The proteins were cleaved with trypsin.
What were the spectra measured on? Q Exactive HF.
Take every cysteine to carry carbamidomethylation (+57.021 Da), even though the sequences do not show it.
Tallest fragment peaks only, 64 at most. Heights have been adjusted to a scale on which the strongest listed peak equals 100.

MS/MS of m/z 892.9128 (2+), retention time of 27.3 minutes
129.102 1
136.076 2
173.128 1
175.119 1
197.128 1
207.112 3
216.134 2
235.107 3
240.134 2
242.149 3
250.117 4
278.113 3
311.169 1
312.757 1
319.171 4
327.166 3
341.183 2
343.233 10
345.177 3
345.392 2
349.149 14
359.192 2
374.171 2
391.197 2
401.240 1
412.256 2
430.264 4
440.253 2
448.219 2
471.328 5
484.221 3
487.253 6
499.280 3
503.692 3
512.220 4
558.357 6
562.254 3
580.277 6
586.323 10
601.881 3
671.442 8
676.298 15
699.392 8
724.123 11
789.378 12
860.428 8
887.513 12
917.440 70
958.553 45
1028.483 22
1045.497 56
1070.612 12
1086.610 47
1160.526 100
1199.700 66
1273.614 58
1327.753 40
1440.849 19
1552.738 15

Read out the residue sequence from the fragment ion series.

The precursor appears at m/z 892.9128 with charge 2+; its neutral mass is 1783.811 Da.

Take water plus a proton (19.018) as the start and read the y series from the C-terminus:
y1 175.119: +156.101 = R
y3 319.171: +144.052 = a gap (could be G + S, in either order)
y4 448.219: +129.048 = E
y5 562.254: +114.035 = N
y6 676.298: +114.044 = N
y7 789.378: +113.080 = L/I
y8 860.428: +71.050 = A
y9 917.440: +57.012 = G
y10 1045.497: +128.057 = Q
y11 1160.526: +115.029 = D
y12 1273.614: +113.088 = L/I
The gap from the last y ion to the whole peptide (MH+) is 511.20, which corresponds to residues not identified by this step

b ions: N-terminus first, starting mass one proton (1.007):
b2 235.107: +234.100 = a gap (could be A + Y, or F + S, or H + P, in either order)
b3 349.149: +114.042 = N

Between the cleavages of b 349.149 and y 1273.614, by the precursor mass: 163.06 = Y

What the steps support is [234.100 Da]NYLDQGALNNE[144.052 Da]R; they leave the rest open. I and L are not distinguished.

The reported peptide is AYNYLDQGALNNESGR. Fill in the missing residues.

Gap 234.100 -> AY (234.100)
Gap 144.052 -> SG (144.053)
Calculated mass 1783.813 Da; observed 1783.811 Da.

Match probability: 0.99
Peak labels: 1160.526 [y11]; 917.440 [y9]; 1273.614 [y12]; 1045.497 [y10]; 1028.483 [y10-NH3]; 676.298 [y6]; 349.149 [b3]; 789.378 [y7]; 860.428 [y8]; 319.171 [y3]; 250.117 [internal YN-CO]; 562.254 [y5]; 235.107 [b2]; 278.113 [internal YN]; 207.112 [a2]; 242.149 [internal GAL]; 448.219 [y4]; 391.197 [internal NYL]; 136.076 [immonium Y]; 175.119 [y1]
Probable second peptide in the scan: VTGSLQLQATDLSKPVK, 2+, precursor 893.01. Ions: 343.233 [y3]; 345.177 [b4]; 471.328 [y4]; 558.357 [y5]; 671.442 [y6]; 887.513 [y8]; 958.553 [y9]; 1086.610 [y10]; 1199.700 [y11]; 1327.753 [y12]